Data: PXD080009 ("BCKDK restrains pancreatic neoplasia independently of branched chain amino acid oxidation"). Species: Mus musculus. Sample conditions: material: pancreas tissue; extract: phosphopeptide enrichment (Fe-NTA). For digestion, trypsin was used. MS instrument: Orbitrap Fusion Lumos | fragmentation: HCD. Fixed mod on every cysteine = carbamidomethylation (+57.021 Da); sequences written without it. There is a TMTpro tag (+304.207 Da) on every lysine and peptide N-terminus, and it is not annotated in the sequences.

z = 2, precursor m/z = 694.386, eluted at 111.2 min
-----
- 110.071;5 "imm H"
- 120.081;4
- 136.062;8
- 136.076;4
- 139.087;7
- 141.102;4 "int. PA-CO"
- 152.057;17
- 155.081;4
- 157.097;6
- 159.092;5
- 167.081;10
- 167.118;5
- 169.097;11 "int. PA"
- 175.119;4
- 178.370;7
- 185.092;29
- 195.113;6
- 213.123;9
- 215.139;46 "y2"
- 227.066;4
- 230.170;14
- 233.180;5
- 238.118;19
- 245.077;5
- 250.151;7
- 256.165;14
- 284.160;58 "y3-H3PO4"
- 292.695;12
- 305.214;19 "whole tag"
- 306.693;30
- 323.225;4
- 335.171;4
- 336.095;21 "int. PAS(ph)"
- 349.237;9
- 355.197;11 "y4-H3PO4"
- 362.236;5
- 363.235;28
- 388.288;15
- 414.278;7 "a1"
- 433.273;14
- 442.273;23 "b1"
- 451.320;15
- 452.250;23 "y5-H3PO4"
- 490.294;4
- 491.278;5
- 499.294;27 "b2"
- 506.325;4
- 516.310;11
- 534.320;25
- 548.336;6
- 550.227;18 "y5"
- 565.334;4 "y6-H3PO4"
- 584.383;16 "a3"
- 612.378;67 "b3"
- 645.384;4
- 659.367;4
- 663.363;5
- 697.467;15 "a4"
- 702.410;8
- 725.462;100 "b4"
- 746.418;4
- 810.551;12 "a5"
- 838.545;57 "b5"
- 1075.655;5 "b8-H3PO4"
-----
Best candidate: HGLLLPAS(ph)PV, 99%
Chemical formula: C55[13C]7H104N13[15N]2O18P | Backbone bonds with an ion: 6 of 9 | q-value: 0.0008 | Protein: P2R1A-PPP2R2A-interacting phosphatase regulator 1 (Pabir1, Q9DB52) | Residues: 66-75 | Taxon: Mus musculus | Neutral mass: 1386.757 Da | Stretches of unproven order: P6-S8, P9-V10